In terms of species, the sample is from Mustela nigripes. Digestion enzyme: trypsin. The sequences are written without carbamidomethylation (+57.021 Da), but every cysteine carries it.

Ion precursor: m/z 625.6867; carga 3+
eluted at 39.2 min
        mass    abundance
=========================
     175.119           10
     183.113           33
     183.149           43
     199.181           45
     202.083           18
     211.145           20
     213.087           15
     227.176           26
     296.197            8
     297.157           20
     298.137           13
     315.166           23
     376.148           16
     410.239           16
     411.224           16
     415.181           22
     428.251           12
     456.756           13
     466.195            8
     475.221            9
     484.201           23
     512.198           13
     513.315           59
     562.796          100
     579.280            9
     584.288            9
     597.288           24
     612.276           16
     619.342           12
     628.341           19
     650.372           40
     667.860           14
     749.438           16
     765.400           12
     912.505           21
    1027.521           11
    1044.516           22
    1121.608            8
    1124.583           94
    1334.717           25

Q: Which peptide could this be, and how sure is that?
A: LLNSLPLPDYVHPQLR - very strong

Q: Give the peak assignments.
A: 562.796 is y9(2+) | 1124.583 is y9 | 513.315 is y4 | 199.181 is a2 | 183.149 is internal LP-CO | 650.372 is y5 | 227.176 is b2 | 1334.717 is y11 | 315.166 is internal LNS | 912.505 is y7 | 297.157 is internal LNS-H2O | 211.145 is internal LP | 202.083 is internal NS | 410.239 is b4-H2O | 749.438 is y6 | 376.148 is internal PDY | 612.276 is internal PDYVH | 411.224 is b4-NH3 | 213.087 is internal PD | 667.860 is y11(2+) | 456.756 is y7(2+) | 619.342 is y10(2+) | 428.251 is b4 | 1027.521 is y8 | 175.119 is y1 | 475.221 is internal PDYV

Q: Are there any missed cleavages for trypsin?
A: Zero.

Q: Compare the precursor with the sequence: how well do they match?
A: The theoretical value, m/z 625.6877, yields a relative error of -1.7 ppm.

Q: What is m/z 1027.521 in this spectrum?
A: Ion y8 is the peak at m/z 1027.521: the last 8 residues (DYVHPQLR), charge 1+.